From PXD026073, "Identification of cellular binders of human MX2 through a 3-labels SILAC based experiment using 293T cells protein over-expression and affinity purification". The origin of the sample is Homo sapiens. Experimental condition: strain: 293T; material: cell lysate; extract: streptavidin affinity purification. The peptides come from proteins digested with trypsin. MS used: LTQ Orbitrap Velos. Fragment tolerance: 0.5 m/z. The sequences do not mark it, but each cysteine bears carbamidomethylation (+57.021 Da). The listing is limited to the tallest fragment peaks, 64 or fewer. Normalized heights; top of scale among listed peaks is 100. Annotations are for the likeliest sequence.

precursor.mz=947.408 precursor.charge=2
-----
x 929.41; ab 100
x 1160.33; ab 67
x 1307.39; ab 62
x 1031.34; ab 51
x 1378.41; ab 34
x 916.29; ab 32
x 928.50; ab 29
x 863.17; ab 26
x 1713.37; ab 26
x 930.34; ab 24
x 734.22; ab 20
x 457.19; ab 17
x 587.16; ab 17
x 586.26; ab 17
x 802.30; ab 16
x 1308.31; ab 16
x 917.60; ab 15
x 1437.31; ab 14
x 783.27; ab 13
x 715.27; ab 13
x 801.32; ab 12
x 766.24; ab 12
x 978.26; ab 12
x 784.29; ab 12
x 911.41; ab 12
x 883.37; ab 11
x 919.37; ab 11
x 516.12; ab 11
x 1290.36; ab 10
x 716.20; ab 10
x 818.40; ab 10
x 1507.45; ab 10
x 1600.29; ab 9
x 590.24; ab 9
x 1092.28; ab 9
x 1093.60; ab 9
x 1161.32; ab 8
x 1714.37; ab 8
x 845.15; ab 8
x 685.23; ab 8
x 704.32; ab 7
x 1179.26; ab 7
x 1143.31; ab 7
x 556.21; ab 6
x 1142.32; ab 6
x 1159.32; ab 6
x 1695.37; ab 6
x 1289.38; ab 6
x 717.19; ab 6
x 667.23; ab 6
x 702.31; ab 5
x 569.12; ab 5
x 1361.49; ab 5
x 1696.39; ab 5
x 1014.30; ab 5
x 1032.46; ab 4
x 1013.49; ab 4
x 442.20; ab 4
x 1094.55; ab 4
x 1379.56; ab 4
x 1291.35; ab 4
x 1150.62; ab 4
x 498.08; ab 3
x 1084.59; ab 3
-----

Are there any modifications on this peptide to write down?
Yes, it bears a heavy SILAC label on R16.

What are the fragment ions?
457.19 = y3, 586.26 = y4, 715.27 = y5, 802.30 = y6, 916.29 = y7, 1031.34 = y8, 1160.33 = y9, 1307.39 = y10, 1378.41 = y11, 1507.45 = y12, 587.16 = b6, 734.22 = b7, 863.17 = b8, 978.26 = b9, 1092.28 = b10, 1179.26 = b11, 1437.31 = b13, 1014.30 = y8-NH3, 1142.32 = y9-H2O, 1143.31 = y9-NH3, 1289.38 = y10-H2O, 1361.49 = y11-NH3, 498.08 = b5-H2O, 845.15 = b8-H2O, 1290.36 = b12-H2O, 516.12 = b5 or y8 2+, 1032.46 = y8 13C, 1379.56 = y11 13C

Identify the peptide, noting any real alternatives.
AADEEAFEDNSEEYIR[Label:13C(6)] (99%)

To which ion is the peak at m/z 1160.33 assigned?
m/z 1160.33 = y9; the last 9 residues (EDNSEEYIR), charge 1+.

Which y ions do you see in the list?
y3, y4, y5, y6, y7, y8, y9, y10, y11 and y12.

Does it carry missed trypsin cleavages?
Zero missed sites.